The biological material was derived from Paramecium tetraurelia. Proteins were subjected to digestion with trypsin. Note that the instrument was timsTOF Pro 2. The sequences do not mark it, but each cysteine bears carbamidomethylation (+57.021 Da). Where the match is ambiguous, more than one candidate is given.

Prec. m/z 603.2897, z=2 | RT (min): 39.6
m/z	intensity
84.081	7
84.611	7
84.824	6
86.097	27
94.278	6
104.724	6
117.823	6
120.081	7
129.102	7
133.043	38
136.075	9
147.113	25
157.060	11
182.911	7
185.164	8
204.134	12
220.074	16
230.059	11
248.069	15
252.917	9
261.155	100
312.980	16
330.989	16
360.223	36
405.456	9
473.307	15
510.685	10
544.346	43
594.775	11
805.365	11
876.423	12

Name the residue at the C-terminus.
Lysine [K].

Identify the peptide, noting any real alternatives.
CSNNWALVGGK (confidence 99%)

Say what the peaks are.
imm(K-NH3): 84.081
imm(L/I): 86.097
y1-H2O: 129.102
a1: 133.043
y1: 147.113
y2: 204.134
a2: 220.074
b2-H2O: 230.059
b2: 248.069
y3: 261.155
y4: 360.223
y5: 473.307
y6: 544.346
precursor-NH3 2+: 594.775

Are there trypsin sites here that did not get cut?
No.

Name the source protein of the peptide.
Beta/gamma crystallin 'Greek key' domain-containing protein (GSPATT00034160001, A0C1L6), residues 371 to 381.

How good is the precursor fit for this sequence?
The m/z calculates to 603.2902, so the error is -0.9 ppm.